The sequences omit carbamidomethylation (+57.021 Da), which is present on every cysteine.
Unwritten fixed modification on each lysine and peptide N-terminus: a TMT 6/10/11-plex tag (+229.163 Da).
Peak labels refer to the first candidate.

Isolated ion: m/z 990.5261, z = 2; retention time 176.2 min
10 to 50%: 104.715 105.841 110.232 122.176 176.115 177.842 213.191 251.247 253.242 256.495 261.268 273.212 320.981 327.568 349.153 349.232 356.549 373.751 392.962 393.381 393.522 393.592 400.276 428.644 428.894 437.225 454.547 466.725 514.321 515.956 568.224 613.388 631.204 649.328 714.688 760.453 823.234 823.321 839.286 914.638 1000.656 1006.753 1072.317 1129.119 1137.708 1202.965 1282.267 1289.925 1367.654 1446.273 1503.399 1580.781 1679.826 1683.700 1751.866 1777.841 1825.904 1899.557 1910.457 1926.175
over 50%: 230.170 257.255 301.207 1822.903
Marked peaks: 230.170 whole tag, 273.212 a1, 301.207 b1, 400.276 b2, 514.321 b3, 613.388 b4, 760.453 b5, 1367.654 y11, 1580.781 y13, 1679.826 y14
Best match: AVNVFCSISLINEER
Match confidence: high, 90%
Molecular formula: C83[13C]4H143N22[15N]O27S; Monoisotopic mass: 1979.0349 Da; Precursor mass error: +1.4 ppm; Intensity explained: 22%; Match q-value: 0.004; From protein: RRM domain-containing protein (MGAL_10B020971, A0A8B6BZT7); Location: 386-400; Organism: Mytilus galloprovincialis; Observed mass: 1979.038 Da; Order not shown by the fragments: C6-R15

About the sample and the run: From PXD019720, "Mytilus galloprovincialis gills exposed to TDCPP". Organism of origin: Mytilus galloprovincialis. Sample details: run type: fraction series; material: gills; mixed conditions: control, solvent control (acetone) and TDCPP 10 µg/L at 7 and 28 days; extract: high pH reversed-phase peptide fraction; fraction: fraction 6. Proteolysis: trypsin. Data were collected on LTQ Orbitrap Elite.